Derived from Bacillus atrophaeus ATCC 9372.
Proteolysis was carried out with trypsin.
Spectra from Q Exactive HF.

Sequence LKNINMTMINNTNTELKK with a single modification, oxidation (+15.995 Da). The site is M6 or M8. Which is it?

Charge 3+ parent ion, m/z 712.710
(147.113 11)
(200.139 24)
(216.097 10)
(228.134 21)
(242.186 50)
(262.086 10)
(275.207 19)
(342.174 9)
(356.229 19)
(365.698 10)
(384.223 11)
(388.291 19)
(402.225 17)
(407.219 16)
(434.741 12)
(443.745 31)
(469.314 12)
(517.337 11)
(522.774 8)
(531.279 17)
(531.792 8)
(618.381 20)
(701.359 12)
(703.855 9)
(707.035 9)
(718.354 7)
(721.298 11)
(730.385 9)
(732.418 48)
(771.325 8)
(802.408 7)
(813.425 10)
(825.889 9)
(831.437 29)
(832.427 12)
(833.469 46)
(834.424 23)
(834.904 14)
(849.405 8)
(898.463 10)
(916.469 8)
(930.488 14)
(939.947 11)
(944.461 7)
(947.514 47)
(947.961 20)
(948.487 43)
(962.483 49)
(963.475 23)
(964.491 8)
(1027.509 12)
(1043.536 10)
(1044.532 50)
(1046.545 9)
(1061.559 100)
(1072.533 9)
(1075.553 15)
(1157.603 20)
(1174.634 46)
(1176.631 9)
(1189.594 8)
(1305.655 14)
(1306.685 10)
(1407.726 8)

With the modification on M6 there is a fit to b(6)^2 at 365.698, b(6) at 730.385 and b(7) at 831.437; with it on M8 there is not. Assigned site M6: LKNINM[+15.9949]TMINNTNTELKK.

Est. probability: 99%
Ions assigned:
147.11 → y(1)
200.14 → NI-CO internal
216.10 → NT internal
228.13 → NI internal
242.19 → b(2)
262.09 → NM[+15.9949] internal
275.21 → y(2)
342.17 → NIN internal
356.23 → b(3)
365.70 → b(6)^2
388.29 → y(3)
407.22 → b(7)-H2O^2
469.31 → b(4)
517.34 → y(4)
522.77 → y(9)-NH3^2
531.28 → y(9)^2
618.38 → y(5)
703.86 → y(12)^2
707.04 → parent-NH3^3
730.39 → b(6)
732.42 → y(6)
802.41 → y(14)-CH4SO^2
813.43 → b(7)-H2O
825.89 → y(14)-NH3^2
831.44 → b(7)
833.47 → y(7)
834.42 → y(14)^2
930.49 → y(8)-NH3
944.46 → b(8)-H2O
947.51 → y(8)
947.96 → y(16)^2
962.48 → b(8)
1043.54 → y(9)-H2O
1044.53 → y(9)-NH3
1061.56 → y(9)
1075.55 → b(9)
1157.60 → y(10)-NH3
1174.63 → y(10)
1189.59 → b(10)